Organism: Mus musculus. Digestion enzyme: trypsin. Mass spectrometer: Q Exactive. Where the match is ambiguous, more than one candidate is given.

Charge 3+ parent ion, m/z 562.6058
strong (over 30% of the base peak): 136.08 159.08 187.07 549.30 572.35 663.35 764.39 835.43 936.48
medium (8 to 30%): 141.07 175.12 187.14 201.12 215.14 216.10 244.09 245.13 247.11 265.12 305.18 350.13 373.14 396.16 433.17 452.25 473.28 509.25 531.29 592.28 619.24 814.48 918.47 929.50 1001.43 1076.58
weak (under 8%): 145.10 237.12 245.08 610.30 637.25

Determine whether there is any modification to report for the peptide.
None to report.

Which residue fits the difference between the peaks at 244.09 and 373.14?
Gap 129.05: glutamate (E), residue mass 129.04.

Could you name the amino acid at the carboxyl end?
It is lysine (K).

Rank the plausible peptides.
DAGEYTITATNPFGTK, very strong

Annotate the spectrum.
136.08 immonium Y, 159.08 a2, 187.07 b2, 187.14 int(TI-CO), 215.14 int(TI), 216.10 a3, 237.12 int(YT-CO), 244.09 b3, 245.13 int(PF), 247.11 int(YT-H2O), 265.12 int(YT), 305.18 y3, 350.13 int(GEY), 373.14 b4, 452.25 y4, 531.29 y5-H2O, 549.30 y5, 619.24 b6-H2O, 637.25 b6, 663.35 y6, 764.39 y7, 835.43 y8, 918.47 y9-H2O, 936.48 y9

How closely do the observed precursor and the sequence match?
Theoretical m/z = 562.6054, thus error = +0.7 ppm.

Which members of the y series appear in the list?
y3, y4, y5, y6, y7, y8 and y9.

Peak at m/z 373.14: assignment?
The ion observed at m/z 373.14 is b4. It represents the first 4 residues (DAGE), charge 1+.